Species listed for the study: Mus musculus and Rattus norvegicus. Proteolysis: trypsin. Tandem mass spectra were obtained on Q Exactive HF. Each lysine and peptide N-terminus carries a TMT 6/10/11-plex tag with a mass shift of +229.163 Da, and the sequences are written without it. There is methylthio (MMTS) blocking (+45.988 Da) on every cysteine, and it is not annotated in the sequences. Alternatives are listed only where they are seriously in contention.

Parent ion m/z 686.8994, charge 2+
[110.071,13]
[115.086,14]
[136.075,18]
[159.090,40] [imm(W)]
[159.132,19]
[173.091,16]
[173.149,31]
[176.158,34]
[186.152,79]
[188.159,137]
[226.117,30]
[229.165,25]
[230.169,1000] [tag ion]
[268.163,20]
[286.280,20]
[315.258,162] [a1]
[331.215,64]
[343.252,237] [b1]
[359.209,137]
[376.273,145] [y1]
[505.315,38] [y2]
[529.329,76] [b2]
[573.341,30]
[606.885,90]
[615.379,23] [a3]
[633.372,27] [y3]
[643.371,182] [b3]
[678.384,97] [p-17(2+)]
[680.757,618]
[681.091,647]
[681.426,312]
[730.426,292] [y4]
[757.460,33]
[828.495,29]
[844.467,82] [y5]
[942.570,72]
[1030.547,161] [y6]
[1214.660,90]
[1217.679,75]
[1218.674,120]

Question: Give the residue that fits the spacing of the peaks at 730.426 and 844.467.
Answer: They sit 114.041 apart, and that matches asparagine (N) (residue mass 114.043).

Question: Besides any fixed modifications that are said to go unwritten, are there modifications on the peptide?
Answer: No.

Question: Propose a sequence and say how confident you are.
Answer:
* LWNPQEK, confident

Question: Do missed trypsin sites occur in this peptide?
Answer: Count: 0.

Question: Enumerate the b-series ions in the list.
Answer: b1, b2 and b3.

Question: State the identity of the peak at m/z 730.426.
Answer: The signal at m/z 730.426 corresponds to y4, namely the last 4 residues (PQEK), charge 1+.

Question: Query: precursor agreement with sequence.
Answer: Using the theoretical m/z of 686.9031, one obtains an error of -5.4 ppm.